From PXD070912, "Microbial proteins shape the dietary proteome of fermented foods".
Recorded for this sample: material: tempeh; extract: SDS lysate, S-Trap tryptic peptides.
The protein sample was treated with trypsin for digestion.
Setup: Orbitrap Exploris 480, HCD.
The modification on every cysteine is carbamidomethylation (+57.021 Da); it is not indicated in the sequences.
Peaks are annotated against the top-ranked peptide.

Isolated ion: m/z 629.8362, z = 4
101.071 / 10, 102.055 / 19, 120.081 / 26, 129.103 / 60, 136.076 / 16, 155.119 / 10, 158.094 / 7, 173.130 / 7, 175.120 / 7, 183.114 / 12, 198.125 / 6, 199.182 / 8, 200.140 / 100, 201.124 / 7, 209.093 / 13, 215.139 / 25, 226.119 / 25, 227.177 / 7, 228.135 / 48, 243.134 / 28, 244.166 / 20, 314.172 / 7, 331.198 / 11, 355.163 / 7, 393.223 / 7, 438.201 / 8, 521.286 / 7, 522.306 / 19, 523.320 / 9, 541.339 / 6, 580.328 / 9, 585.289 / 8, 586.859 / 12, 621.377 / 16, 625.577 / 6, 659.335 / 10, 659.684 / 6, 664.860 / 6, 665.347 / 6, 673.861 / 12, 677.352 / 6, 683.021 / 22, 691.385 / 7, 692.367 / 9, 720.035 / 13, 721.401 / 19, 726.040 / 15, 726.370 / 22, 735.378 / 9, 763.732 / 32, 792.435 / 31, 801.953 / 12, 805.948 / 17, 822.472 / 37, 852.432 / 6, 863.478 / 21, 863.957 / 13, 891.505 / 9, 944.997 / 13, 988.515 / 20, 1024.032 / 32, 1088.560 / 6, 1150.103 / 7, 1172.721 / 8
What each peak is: y1+ 175.120 | y4+ 522.306 | y5+ 621.377 | y11++ 691.385 | y13++ 805.948 | y14++ 863.478 | y15++ 944.997 | y16++ 988.515 | y16+++ 659.335 | y17++ 1024.032 | y17+++ 683.021 | y18++ 1088.560 | y18+++ 726.040 | y19+++ 763.732 | b2+ 228.135 | y1-NH3+ 158.094 | a2+ 200.140 | parent-NH3++++ 625.577 | int(IL-CO) 199.182 | int(LE-CO) 215.139 | int(IL) 227.177 | int(LE) 243.134 | int(LEA) 314.172 | imm(E) 102.055 | imm(F) 120.081 | imm(Y) 136.076 | y18+++ M+1 726.370
Top candidate: NILEASYDTKFEEINKVLFSR
Estimated probability: 0.99
Precursor error: +7.9 ppm
Bond coverage: 11 of 20
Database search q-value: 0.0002
Measured neutral mass: 2515.316 Da
Order not fixed by the main ion series: N1-I2, T9-K10, F11-K16, L18-S20